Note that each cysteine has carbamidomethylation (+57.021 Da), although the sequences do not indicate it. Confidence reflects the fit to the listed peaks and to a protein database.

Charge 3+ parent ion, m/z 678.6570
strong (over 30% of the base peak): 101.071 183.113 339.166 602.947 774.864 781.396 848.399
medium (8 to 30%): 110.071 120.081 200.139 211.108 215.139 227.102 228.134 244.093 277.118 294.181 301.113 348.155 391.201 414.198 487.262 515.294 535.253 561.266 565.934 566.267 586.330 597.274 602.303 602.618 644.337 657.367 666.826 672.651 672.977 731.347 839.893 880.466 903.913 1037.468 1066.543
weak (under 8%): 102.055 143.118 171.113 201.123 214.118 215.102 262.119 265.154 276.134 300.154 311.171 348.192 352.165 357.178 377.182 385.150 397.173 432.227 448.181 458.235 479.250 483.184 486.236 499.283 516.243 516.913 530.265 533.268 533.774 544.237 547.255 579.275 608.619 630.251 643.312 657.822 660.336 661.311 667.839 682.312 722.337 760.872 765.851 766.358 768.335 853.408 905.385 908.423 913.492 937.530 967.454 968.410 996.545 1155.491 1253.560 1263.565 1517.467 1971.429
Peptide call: [-17.0265]-QVQFSEEHWVHESGRPV (99%)
Formula: C91H128N26O28
Calculated mass: 2032.9391 Da
Mass error: +4.9 ppm
Explained intensity: 63%
Bonds covered: 12 of 16
Taxon: Homo sapiens
Neutral mass: 2032.949 Da
Residues whose order the peaks leave open: Q1-V2, S13-R15, P16-V17
Ions assigned: 101.07 = immonium Q, 102.06 = immonium E, 110.07 = immonium H, 120.08 = immonium F, 183.11 = a2, 200.14 = internal-VQ-CO, 211.11 = b2, 215.14 = y2, 228.13 = internal-VQ, 276.13 = internal-QF, 311.17 = a3, 339.17 = b3, 391.20 = y7^2+, 483.18 = internal-SEEH, 486.24 = b4, 515.29 = y5, 533.77 = y9^2+, 565.93 = y14^3+, 566.27 = y14^3+ isotope, 602.30 = y10^2+, 608.62 = y15^3+, 644.34 = y6, 657.82 = y11-H2O^2+, 666.83 = y11^2+, 672.65 = p-H2O^3+, 672.98 = p-NH3^3+, 722.34 = y12-H2O^2+, 731.35 = y12^2+, 765.85 = y13-H2O^2+, 766.36 = y13-H2O^2+ isotope, 774.86 = y13^2+, 781.40 = y7, 848.40 = y14^2+, 880.47 = y8, 903.91 = y15-NH3^2+, 968.41 = b8, 1066.54 = y9, 1253.56 = b10

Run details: Sample origin: Homo sapiens. The sample: clinical group: histologically normal; time: adult; material: lung; extract: basic reversed-phase peptide fractionation; method: basic reversed-phase fractionation, LTQ Orbitrap Velos; fraction: 03. Fragmentation was done with HCD.